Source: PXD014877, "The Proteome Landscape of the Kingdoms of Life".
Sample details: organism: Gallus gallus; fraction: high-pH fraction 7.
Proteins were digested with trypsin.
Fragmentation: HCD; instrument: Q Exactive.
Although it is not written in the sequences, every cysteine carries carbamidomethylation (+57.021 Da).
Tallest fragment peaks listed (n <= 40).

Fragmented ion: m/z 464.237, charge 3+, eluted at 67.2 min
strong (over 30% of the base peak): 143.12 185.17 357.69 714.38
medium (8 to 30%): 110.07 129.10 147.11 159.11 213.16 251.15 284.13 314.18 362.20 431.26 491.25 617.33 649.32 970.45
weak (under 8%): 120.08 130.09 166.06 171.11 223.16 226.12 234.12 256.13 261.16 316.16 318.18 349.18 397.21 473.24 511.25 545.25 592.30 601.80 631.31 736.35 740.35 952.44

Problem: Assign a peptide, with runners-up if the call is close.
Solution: GILHSFSGTETNK (99%)

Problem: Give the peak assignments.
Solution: 147.11 -> y1, 261.16 -> y2, 362.20 -> y3, 491.25 -> y4, 592.30 -> y5, 649.32 -> y6, 736.35 -> y7, 970.45 -> y9, 171.11 -> b2, 129.10 -> y1-18, 130.09 -> y1-17, 473.24 -> y4-18, 631.31 -> y6-18, 316.16 -> y6-18^2, 952.44 -> y9-18, 545.25 -> y10-18^2, 601.80 -> y11-18^2, 143.12 -> a2, 110.07 -> immonium H, 120.08 -> immonium F

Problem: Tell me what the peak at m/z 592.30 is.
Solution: m/z 592.30 is due to y5, that is, the last 5 residues (TETNK), charge 1+.